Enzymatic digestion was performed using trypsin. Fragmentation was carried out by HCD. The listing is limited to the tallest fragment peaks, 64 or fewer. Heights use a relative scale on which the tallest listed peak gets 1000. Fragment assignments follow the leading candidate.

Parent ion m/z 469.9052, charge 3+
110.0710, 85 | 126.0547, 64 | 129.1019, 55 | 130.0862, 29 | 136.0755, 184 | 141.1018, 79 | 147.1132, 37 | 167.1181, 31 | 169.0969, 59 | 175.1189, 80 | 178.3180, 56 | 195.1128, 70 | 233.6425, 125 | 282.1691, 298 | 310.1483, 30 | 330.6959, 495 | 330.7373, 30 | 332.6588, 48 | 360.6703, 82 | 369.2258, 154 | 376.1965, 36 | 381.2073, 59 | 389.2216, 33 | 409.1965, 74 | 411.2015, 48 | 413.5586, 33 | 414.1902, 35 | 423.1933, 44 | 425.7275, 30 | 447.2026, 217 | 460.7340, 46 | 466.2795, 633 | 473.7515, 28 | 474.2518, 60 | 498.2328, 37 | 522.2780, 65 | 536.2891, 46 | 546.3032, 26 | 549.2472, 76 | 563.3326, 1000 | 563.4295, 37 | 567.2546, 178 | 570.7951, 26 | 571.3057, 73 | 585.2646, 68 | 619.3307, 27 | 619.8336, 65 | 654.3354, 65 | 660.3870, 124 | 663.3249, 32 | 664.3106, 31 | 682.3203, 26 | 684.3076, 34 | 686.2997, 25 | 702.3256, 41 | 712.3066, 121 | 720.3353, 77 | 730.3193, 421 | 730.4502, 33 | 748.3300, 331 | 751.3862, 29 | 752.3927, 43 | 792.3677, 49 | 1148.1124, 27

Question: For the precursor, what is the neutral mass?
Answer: With 1.00728 as the proton mass, (m/z − 1.00728) × 3 = 1406.694 Da.

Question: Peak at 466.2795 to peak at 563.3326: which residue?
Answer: Delta = 97.0531; match: proline (P) (residue mass 97.0528).

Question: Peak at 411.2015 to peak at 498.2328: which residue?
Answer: Subtraction gives 87.0313, which matches the residue mass of serine (S) (87.0320).

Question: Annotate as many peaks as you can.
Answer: 110.0710: immonium H, 136.0755: immonium Y, 167.1181: PP-CO internal, 175.1189: y1, 195.1128: PP internal, 233.6425: y4^2, 282.1691: y5^2, 310.1483: b3, 330.6959: y6^2, 369.2258: y3, 389.2216: PPPP internal, 411.2015: b4, 414.1902: b8-H2O^2, 423.1933: b8^2, 466.2795: y4, 498.2328: b5, 546.3032: y5-NH3, 563.3326: y5, 567.2546: b6-H2O, 585.2646: b6, 660.3870: y6, 720.3353: a7, 730.3193: b7-H2O, 748.3300: b7

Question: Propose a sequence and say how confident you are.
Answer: ATHTSSYPPPPPR
Confidence: secure

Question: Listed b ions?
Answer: b3, b4, b5, b6, b7 and b8.